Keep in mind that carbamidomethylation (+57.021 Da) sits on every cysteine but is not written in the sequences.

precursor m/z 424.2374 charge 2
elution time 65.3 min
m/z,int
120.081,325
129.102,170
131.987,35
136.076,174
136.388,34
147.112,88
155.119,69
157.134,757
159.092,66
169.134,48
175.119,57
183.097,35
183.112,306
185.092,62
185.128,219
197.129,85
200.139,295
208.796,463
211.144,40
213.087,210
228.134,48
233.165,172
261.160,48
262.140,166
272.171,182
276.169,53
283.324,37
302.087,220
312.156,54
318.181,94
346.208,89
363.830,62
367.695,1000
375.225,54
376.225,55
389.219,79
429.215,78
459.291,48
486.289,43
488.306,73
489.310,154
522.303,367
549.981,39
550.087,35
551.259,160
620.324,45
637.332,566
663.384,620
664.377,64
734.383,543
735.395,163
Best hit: IPDVFTR
Confidence: probable, 95%
Alternative assignments: none
Mass error: +0.3 ppm | Protein match: Polyphosphate kinase (ppk, A0A3S6QNH4) | Location: 182-188 | Protein's organism: Liquorilactobacillus hordei | Order taken from the database: V4-F5
Annotated peaks: 120.08 imm(F); 175.12 y1; 211.14 b2; 276.17 y2; 312.16 internal PDV; 367.70 y6++; 522.30 y4; 637.33 y5; 734.38 y6

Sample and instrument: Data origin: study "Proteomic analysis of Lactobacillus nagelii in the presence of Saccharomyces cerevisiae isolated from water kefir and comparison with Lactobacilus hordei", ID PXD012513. Label-free proteomics of water kefir lactic acid bacteria (Lactobacillus nagelii and Lactobacillus hordei) grown alone or in co-culture with Saccharomyces cerevisiae, to predict metabolic exchange between bacteria and yeast. Cultures were grown in water kefir medium for 10 h in triplicate; this dataset holds a single-culture L. hordei run. Recorded for this sample: organism: Liquorilactobacillus hordei; strain: TMW 1.1822; material: whole culture cells; treatment: none (single culture); time: 10 hour; medium: water kefir medium. The proteins underwent trypsin digestion. Acquisition: HCD on Q Exactive HF.